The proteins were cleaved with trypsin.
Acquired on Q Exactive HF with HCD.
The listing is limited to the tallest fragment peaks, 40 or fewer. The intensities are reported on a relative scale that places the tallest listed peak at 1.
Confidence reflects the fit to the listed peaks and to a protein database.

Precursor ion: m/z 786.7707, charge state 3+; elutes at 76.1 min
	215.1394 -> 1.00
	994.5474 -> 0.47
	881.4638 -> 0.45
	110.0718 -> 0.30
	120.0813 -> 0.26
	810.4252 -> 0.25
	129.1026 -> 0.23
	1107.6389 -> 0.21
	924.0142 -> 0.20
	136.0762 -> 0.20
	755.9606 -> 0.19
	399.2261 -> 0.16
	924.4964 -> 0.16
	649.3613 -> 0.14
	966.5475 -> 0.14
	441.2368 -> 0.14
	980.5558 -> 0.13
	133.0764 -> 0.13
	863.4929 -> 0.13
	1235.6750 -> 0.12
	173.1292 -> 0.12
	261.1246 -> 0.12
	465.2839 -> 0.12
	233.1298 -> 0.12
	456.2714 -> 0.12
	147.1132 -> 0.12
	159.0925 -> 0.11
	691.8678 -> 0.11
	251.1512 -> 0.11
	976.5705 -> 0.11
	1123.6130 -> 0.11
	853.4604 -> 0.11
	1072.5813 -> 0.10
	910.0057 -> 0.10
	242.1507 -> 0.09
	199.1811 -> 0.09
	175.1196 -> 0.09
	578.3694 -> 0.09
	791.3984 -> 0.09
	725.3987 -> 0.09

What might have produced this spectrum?
RWLPAGEALLQM[Oxidation]ITIHLPSPV (confidence 99%)

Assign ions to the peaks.
110.0718 [imm(H)], 159.0925 [imm(W)], 215.1394 [y2], 233.1298 [internal-M[Oxidation]I-CO], 242.1507 [internal-LQ], 251.1512 [internal-IH], 261.1246 [internal-M[Oxidation]I], 399.2261 [y4], 441.2368 [b8^2], 456.2714 [b3], 465.2839 [internal-ITIH], 649.3613 [y6], 691.8678 [b12^2], 810.4252 [b7], 863.4929 [y8], 881.4638 [b8], 924.0142 [b16^2], 966.5475 [a9], 976.5705 [y9], 980.5558 [b17^2], 994.5474 [b9], 1072.5813 [b19^2], 1107.6389 [b10], 1123.6130 [y10], 1235.6750 [b11]

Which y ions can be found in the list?
y2, y4, y6, y8, y9 and y10.